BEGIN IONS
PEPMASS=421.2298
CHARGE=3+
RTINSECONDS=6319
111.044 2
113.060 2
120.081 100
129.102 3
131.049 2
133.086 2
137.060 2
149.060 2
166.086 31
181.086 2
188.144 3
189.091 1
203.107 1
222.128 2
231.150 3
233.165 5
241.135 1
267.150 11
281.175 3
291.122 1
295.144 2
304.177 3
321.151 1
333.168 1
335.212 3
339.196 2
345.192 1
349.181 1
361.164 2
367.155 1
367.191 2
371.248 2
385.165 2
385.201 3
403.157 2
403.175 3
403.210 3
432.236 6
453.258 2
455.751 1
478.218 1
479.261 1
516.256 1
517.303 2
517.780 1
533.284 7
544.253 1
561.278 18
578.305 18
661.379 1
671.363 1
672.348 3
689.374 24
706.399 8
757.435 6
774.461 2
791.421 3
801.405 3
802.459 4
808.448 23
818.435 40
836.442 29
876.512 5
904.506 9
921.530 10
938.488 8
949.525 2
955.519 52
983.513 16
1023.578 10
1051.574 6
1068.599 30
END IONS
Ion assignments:
y1: 166.086
b2: 304.177
b3: 432.236
b4: 561.278
b5: 689.374
b5^2+: 345.192
b6: 836.442
b7: 983.513
b4-NH3: 544.253
b5-H2O: 671.363
b5-NH3: 672.348
b6-H2O: 818.435
a4: 533.284
a5: 661.379
a6: 808.448
a7: 955.519
FF-CO internal: 267.150
FF internal: 295.144
imm. F: 120.081
Candidate: RFQEKFFIF (99%)
Chemical formula: C64H88N14O13 | Calculated mass: 1260.6655 Da | Precursor error: +1.6 ppm | Explained intensity: 65% | Bonds covered: 7 of 8 | Protein match: E3 SUMO-protein ligase PIAS2 (PIAS2, O75928) | Residues: 173-181 | Protein's organism: Homo sapiens | Observed mass: 1260.668 Da | Residues the ladder does not order: R1-F2

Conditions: Sample species: Homo sapiens. Experimental condition: material: primary tumor tissue (sigmoid colon); clinical group: colon adenocarcinoma; extract: HLA class I peptides (W6/32 immunoprecipitation). The spectra come from peptides that were not subjected to protease digestion. Mass spectrometer used: Orbitrap Ascend.